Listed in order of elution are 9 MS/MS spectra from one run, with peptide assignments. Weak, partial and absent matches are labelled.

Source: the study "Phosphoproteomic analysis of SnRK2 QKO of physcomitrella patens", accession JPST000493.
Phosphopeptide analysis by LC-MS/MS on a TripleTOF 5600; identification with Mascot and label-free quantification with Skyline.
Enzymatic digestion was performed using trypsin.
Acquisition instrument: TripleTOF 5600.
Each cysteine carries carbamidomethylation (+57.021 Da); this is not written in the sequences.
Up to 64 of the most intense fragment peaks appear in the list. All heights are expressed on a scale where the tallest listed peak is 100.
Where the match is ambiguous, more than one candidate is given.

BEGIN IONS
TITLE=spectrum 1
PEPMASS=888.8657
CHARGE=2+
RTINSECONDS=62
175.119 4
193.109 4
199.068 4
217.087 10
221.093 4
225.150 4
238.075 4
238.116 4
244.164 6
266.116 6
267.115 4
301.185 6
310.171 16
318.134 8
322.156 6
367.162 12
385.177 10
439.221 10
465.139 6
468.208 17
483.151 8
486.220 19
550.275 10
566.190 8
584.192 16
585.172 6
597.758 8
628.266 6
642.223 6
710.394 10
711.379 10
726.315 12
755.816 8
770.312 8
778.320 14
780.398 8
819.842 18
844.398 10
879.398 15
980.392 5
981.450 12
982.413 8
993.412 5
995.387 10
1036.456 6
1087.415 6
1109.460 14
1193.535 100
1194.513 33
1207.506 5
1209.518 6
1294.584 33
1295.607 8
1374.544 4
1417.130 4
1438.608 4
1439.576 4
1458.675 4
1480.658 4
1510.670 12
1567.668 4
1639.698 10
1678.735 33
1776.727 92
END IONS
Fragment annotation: y2 (310.171); b4-H3PO4 (385.177); y3 (439.221); b4-H2O (465.139); b4 (483.151); b5-H3PO4 (486.220); b5-H2O (566.190); b5 (584.192); y13^2 (755.816); y8 (981.450); y10 (1193.535); y11 (1294.584); y13 (1510.670); p (1776.727)
Plausible peptides:
- S[Phospho]VSETPDGDEQLEYK, high
Modified residues: phosphorylation on S1; Neutral mass: 1775.717 Da

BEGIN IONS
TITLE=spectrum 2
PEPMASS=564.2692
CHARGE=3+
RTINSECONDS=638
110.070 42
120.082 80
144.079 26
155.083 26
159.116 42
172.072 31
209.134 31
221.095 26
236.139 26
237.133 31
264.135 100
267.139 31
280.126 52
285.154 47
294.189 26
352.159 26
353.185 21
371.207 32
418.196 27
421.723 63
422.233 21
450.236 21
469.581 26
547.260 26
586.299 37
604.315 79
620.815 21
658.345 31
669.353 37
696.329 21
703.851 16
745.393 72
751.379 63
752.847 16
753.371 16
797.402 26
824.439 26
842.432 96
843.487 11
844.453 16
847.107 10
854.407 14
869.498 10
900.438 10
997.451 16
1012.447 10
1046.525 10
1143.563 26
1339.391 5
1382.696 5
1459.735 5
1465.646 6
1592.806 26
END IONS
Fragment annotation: immonium H (110.070); immonium F (120.082); internal PG (155.083); a2 (159.116); internal HV (237.133); b4-H3PO4 (353.185); y8^2 (421.723); b5-H3PO4 (450.236); b7-H3PO4 (604.315); y12^2 (620.815); y6 (658.345); y13^2 (669.353); y14-H3PO4^2 (703.851); y7 (745.393); b8-H3PO4 (751.379); y14^2 (752.847); y8-H2O (824.439); y8 (842.432); y10 (1046.525); y11 (1143.563)
Plausible peptides:
- SVS[Phospho]PPPGFPSSSTHVK, high
Modified residues: phosphorylation on S3; Neutral mass: 1689.786 Da

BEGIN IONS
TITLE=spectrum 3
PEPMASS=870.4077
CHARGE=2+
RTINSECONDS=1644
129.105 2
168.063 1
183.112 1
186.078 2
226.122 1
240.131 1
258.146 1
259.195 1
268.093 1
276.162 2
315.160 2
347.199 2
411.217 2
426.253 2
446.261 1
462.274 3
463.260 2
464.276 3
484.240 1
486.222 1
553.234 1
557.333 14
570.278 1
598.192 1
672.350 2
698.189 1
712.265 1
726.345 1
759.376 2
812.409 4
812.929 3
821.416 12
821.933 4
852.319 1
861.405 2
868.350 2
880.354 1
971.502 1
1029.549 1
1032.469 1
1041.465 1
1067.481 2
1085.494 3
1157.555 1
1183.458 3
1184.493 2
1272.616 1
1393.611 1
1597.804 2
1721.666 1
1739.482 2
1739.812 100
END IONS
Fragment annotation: b2-NH3 (183.112); y2-H2O (258.146); y3 (347.199); y5 (557.333); y6 (672.350); b6 (712.265); y7 (759.376); p-H3PO4^2 (821.416); p-H2O^2 (861.405); b8 (868.350); b11-H3PO4 (1085.494); y12 (1272.616); b13 (1393.611); p (1739.812)
Plausible peptides:
- KATS[Phospho]DEGVLSDPLAEK, low
- KAT[Phospho]SDEGVLSDPLAEK, very low
Same sequence; the site is what is uncertain.
Neutral mass: 1738.801 Da

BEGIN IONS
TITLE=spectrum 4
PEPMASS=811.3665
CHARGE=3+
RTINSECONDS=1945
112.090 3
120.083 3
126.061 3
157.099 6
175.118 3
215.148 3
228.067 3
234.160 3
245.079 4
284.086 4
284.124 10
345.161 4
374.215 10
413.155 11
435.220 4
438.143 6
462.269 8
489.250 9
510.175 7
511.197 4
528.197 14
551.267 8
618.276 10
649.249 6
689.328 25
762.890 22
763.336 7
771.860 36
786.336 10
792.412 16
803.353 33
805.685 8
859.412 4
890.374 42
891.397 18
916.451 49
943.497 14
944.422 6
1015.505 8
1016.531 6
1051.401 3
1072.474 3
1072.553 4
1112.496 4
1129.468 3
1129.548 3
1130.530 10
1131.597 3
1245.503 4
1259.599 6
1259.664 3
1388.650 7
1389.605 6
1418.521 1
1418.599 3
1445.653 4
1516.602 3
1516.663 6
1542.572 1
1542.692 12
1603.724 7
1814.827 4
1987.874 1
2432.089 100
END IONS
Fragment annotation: y1 (175.118); internal ED (245.079); internal PGE (284.124); y6^2 (345.161); y3 (374.215); b4 (438.143); y4 (489.250); internal PGEED (528.197); b6-H3PO4 (551.267); y5 (618.276); b6 (649.249); y6 (689.328); y14-NH3^2 (763.336); y14^2 (771.860); y7-NH3 (786.336); b8-H3PO4 (792.412); y7 (803.353); p-NH3^3 (805.685); b8 (890.374); y8 (916.451); y9 (1015.505); y19-H2O^2 (1072.474); b21^2 (1129.468); y10 (1130.530); y11 (1259.599); y12 (1388.650); y13 (1445.653); b14 (1516.663); y14 (1542.692); b17 (1814.827); p (2432.089)
Plausible peptides:
- GGRS[Phospho]PNLQPGEEDVLNAEDAQR, very high
Modified residues: phosphorylation on S4; Neutral mass: 2431.078 Da

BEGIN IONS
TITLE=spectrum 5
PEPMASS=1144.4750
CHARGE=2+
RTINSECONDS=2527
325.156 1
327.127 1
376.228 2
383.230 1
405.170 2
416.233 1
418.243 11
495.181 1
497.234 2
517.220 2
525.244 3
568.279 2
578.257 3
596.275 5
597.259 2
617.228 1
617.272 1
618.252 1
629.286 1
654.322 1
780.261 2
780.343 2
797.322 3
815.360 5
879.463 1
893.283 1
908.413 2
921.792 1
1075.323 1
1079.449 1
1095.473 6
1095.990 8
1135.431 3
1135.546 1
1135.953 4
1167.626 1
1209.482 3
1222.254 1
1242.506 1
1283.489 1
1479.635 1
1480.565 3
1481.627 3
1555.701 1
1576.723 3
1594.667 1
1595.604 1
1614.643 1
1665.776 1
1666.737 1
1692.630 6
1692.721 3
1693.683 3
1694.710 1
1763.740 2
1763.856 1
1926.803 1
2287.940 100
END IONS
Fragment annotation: y3 (405.170); b4 (525.244); a5 (568.279); b5-H2O (578.257); b5 (596.275); y7 (815.360); b10 (1079.449); p-H3PO4^2 (1095.473); y10-NH3 (1135.431); p-NH3^2 (1135.953); y11 (1209.482); y16-H3PO4 (1594.667); y15 (1595.604); y17-H3PO4 (1665.776); y17 (1763.740); y18 (1926.803); p (2287.940)
Plausible peptides:
- TPYYAPDVGDGGLS[Phospho]PTPDDDR, high
Modified residues: phosphorylation on S14; Neutral mass: 2286.935 Da

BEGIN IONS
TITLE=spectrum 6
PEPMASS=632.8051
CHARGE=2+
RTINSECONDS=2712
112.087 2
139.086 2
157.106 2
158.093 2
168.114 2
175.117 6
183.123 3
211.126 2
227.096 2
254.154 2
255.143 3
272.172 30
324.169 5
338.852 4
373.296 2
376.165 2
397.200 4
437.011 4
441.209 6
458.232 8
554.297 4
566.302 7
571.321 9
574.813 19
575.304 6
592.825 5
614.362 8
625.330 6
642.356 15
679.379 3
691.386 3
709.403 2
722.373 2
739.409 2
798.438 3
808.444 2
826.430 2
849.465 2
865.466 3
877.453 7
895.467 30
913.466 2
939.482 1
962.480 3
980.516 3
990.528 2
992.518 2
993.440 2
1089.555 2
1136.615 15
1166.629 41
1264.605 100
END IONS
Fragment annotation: immonium R-NH3 (112.087); y1-NH3 (158.093); y1 (175.117); y2-NH3 (255.143); y2 (272.172); b4-NH3 (441.209); b4 (458.232); b5-NH3 (554.297); b5 (571.321); a6 (614.362); b6-NH3 (625.330); b6 (642.356); y7-H3PO4 (709.403); b7-NH3 (722.373); b7 (739.409); b8-H2O (808.444); b8 (826.430); b9-H3PO4 (895.467); y9-H3PO4 (939.482); b10-H3PO4 (992.518); b9 (993.440); p (1264.605)
Plausible peptides:
- RATELAPSS[Phospho]PR, high
Modified residues: phosphorylation on S9; Neutral mass: 1263.596 Da

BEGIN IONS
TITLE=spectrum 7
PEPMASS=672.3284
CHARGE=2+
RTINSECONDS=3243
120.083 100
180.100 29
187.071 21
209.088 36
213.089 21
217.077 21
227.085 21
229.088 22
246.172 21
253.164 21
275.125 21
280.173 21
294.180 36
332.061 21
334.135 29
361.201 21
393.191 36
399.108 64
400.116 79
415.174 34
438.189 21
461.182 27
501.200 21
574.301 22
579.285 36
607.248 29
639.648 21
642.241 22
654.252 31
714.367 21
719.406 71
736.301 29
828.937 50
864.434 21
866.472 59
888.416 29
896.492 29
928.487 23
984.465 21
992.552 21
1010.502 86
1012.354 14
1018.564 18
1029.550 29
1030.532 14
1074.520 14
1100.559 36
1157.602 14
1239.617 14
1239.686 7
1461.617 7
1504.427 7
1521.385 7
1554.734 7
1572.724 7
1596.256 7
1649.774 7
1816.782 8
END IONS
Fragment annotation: immonium F (120.083); b2 (187.071); b3 (334.135); y11^2 (579.285); b6-H2O (607.248); y7 (719.406); y8 (866.472); y10 (1010.502); y11 (1157.602)
Plausible peptides:
- DAFGSFGTVTDVK, high
Modified residues: none; Neutral mass: 1342.642 Da

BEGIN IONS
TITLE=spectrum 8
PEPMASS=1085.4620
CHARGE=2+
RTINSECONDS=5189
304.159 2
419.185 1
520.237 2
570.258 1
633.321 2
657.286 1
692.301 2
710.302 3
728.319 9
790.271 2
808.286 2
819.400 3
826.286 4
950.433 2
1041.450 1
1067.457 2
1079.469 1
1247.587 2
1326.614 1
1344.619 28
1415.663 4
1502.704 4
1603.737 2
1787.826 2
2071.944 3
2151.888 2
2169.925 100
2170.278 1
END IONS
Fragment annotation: y2 (304.159); y3 (419.185); y4 (520.237); b7-H3PO4 (570.258); y5 (633.321); b8-H3PO4 (657.286); b9-H3PO4 (728.319); b9-H2O (808.286); y6 (819.400); b9 (826.286); y7 (950.433); y19-NH3^2 (1041.450); y8 (1079.469); y10 (1247.587); y11-H2O (1326.614); y11 (1344.619); y12 (1415.663); y13 (1502.704); y14 (1603.737); y16 (1787.826); p (2169.925)
Plausible peptides:
- ASGS[Phospho]PSTSAPPAEMWLTDER, moderate
- AS[Phospho]GSPSTSAPPAEMWLTDER, very low
Same sequence; the site is what is uncertain.
Neutral mass: 2168.909 Da

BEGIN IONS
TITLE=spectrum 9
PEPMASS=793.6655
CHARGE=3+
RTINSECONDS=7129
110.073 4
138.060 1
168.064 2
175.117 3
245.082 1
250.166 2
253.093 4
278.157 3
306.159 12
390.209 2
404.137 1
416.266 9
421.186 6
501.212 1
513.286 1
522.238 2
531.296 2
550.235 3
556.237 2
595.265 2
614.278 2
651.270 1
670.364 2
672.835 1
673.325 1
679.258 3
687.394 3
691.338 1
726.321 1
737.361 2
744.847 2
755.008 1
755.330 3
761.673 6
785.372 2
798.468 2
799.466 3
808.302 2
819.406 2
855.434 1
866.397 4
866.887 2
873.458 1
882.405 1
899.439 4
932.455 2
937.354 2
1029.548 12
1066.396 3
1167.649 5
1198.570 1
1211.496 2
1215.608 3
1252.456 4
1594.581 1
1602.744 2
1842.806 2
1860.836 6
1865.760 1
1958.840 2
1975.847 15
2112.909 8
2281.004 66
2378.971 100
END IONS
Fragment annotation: immonium H (110.073); y1 (175.117); b3-H3PO4 (306.159); b3 (404.137); y3 (416.266); b4-H3PO4 (421.186); internal NDRD (501.212); y4-H2O (513.286); y4 (531.296); b5-H3PO4 (550.235); y5-NH3 (670.364); y11^2 (672.835); b6-H3PO4 (679.258); y5 (687.394); y12^2 (737.361); b7-H3PO4 (808.302); y14^2 (866.397); y7-NH3 (899.439); b8-H3PO4 (937.354); y8 (1029.548); b9-H3PO4 (1066.396); y10-NH3 (1198.570); y10 (1215.608); b11-H3PO4 (1252.456); y13 (1602.744); y15-H2O (1842.806); y15 (1860.836); b16-H3PO4 (1865.760); y16-NH3 (1958.840); y16 (1975.847); y17 (2112.909)
Plausible peptides:
- S[Phospho]VHDEEEEEADINDRDLQR, very high
Modified residues: phosphorylation on S1; Neutral mass: 2377.975 Da